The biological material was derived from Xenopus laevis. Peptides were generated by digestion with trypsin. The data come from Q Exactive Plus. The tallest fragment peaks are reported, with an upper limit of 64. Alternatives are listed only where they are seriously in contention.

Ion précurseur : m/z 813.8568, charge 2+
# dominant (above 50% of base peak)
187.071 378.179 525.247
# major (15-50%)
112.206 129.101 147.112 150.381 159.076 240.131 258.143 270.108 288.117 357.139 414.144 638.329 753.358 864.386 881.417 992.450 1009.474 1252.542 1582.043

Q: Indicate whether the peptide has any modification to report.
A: Modifications to report: none.

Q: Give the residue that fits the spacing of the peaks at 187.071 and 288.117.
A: The two peaks differ by 101.046; this matches threonine (T), residue mass 101.048.

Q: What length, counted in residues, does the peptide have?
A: It has 14 residues.

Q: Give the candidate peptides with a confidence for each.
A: DATSNEQQDLFCQK (99%)

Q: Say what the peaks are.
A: [(129.101, "y1-H2O"), (147.112, "y1"), (159.076, "a2"), (187.071, "b2"), (258.143, "y2-NH3"), (270.108, "b3-H2O"), (288.117, "b3"), (357.139, "b4-H2O"), (378.179, "y3"), (525.247, "y4"), (638.329, "y5"), (753.358, "y6"), (864.386, "y7-NH3"), (881.417, "y7"), (992.450, "y8-NH3"), (1009.474, "y8")]

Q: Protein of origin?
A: Serine/threonine protein phosphatase 2A regulatory subunit (ppp2r5b.L, Q6DFL3), residues 50 to 63 (not unique: other genes encoding it, 1).

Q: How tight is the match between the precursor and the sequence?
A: We calculate m/z 813.8569, so the error is -0.1 ppm.

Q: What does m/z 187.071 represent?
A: Peak at m/z 187.071, assigned b2: the first 2 residues (DA), charge 1+.